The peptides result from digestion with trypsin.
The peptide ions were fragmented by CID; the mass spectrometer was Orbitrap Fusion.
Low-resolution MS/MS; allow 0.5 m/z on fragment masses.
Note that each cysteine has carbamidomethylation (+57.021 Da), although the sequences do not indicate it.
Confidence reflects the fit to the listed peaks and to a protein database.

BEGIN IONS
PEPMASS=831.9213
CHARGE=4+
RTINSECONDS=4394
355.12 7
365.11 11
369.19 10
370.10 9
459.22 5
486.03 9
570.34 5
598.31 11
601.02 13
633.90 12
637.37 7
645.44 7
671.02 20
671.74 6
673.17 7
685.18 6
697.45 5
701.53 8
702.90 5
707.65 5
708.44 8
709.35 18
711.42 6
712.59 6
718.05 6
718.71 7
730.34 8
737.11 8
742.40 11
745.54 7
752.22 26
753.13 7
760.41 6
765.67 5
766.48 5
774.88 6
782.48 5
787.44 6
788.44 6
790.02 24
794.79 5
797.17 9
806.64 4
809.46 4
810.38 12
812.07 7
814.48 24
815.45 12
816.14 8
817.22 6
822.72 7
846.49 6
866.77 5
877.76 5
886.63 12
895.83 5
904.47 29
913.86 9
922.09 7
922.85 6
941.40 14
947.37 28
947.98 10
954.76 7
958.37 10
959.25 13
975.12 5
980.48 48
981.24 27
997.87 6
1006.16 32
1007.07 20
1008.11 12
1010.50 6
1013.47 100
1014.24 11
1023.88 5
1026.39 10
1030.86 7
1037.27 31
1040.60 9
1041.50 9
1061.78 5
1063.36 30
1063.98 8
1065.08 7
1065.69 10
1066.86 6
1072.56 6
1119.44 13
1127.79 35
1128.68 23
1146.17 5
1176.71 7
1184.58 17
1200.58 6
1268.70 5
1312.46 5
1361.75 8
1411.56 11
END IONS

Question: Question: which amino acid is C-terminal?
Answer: Lysine [K].

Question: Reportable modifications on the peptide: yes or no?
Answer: No modification to report.

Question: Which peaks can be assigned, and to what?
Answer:
y15²⁺ 886.63
y16²⁺ 922.09
y18²⁺ 1006.16
y19³⁺ 709.35
y20³⁺ 752.22
y21²⁺ 1184.58
y21³⁺ 790.02
y24³⁺ 904.47
y25³⁺ 947.37
y26³⁺ 980.48
y27³⁺ 1013.47
b6 730.34
b8 958.37
b3-H2O 369.19
y10²⁺ or b10²⁺ 601.02
y19²⁺ or b19²⁺ 1063.36
y20²⁺ or b20²⁺ 1127.79

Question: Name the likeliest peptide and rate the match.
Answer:
  WTVVEDDLLENPAAELTLDEAREREPDAK, very high

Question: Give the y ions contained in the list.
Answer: y15, y16, y18, y19, y20, y21, y24, y25, y26 and y27.